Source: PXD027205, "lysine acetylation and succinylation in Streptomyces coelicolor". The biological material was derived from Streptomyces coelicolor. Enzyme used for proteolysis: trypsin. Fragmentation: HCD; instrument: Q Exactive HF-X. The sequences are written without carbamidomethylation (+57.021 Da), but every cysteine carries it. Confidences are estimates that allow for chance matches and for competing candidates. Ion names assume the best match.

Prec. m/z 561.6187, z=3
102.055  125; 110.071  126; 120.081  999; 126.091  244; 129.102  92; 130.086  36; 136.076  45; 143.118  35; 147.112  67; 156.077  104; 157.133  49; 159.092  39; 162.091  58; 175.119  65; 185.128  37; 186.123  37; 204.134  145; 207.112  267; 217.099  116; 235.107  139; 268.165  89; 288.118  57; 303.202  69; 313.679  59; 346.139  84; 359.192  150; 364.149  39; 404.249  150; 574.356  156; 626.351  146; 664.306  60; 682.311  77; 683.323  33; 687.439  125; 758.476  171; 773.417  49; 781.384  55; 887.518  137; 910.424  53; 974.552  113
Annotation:
  147.112 y1
  359.192 y3
  626.351 y5
  313.679 y5++
  773.417 y6
  682.311 b7
  781.384 b8
  910.424 b9
  129.102 y1-H2O
  130.086 y1-NH3
  664.306 b7-H2O
  102.055 E immonium
  110.071 H immonium
  120.081 F immonium
  126.091 K(ac)-NH3 immonium
  143.118 K(ac) immonium
Candidate sequences:
- LTHDGSAVEFPK(+42.01)PDK 0.90
Formula: C75H115N19O25
Intensity explained: 51%
Bond coverage: 6 of 14
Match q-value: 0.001
Protein: Aspartate-semialdehyde dehydrogenase (asd, Q9L1Z5)
Location: 177-191
Neutral mass: 1681.834 Da